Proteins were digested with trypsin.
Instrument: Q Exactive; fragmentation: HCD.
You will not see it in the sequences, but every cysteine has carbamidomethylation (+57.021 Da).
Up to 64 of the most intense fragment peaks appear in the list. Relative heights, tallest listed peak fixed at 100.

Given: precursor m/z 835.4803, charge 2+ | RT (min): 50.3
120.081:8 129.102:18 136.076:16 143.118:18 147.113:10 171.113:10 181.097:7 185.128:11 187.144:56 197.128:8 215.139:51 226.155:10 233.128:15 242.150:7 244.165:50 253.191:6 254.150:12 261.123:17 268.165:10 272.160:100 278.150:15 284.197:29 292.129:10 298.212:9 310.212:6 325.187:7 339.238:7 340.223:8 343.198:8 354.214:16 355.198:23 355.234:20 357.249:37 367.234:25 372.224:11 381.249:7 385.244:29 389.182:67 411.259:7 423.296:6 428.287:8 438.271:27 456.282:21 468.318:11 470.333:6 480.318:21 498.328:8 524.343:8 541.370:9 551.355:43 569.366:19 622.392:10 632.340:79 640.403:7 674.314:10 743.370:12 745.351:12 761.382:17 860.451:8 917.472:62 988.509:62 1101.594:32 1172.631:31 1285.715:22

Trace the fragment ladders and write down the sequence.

The precursor m/z of 835.4803 at charge 2+ translates to a neutral mass of 1668.946 Da.

From a start of water plus a proton (19.018), the y ions read from the C-terminal end:
y1 147.113: +128.095 = K
y2 244.165: +97.052 = P
y3 372.224: +128.059 = Q
y5 632.340: +260.116 = a gap consistent with L/I + M(+15.99), or P + Y
y6 761.382: +129.042 = E
y7 860.451: +99.069 = V
y8 917.472: +57.021 = G
y9 988.509: +71.037 = A
y10 1101.594: +113.085 = L/I
y11 1172.631: +71.037 = A
y12 1285.715: +113.084 = L/I
What is left from the last y ion to MH+: 384.24 = an unassigned stretch

b series from the N-terminal end, starting value H+ (1.007):
b2 215.139: +214.132 = a gap consistent with L/I + T
b3 272.160: +57.021 = G
b4 385.244: +113.084 = L/I
b5 498.328: +113.084 = L/I
b6 569.366: +71.038 = A

Together the steps give <gap 214.132>GLLALAGVE<gap 260.116>QPK, with each open stretch written as its mass. Leu and Ile weigh the same, so both are written L.

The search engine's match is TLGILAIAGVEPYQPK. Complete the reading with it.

214.132: TL, 214.132 by calculation
260.116: PY, 260.116 by calculation
The peptide's calculated mass is 1668.945 Da.

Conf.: 99%
Fragment matches: y1-H2O 129.102, imm. Y 136.076, int(LG-CO) 143.118, y1 147.113, int(LG) 171.113, int(LA) 185.128, a2 187.144, b2-H2O 197.128, b2 215.139, y2-H2O 226.155, int(PY-CO) 233.128, int(IAG) 242.150, y2 244.165, b3-H2O 254.150, int(PY) 261.123, b3 272.160, int(LGI) 284.197, int(YQ) 292.129, int(ILA) 298.212, y3-H2O 354.214, y3-NH3 355.198, int(GILA) 355.234, a4 357.249, b4-H2O 367.234, y3 372.224, b4 385.244, int(PYQ) 389.182, a5 470.333, b5-H2O 480.318, b5 498.328, a6 541.370, b6-H2O 551.355, b6 569.366, y5 632.340, y6-H2O 743.370, y6 761.382, y7 860.451, y8 917.472, y9 988.509, y10 1101.594, y11 1172.631, y12 1285.715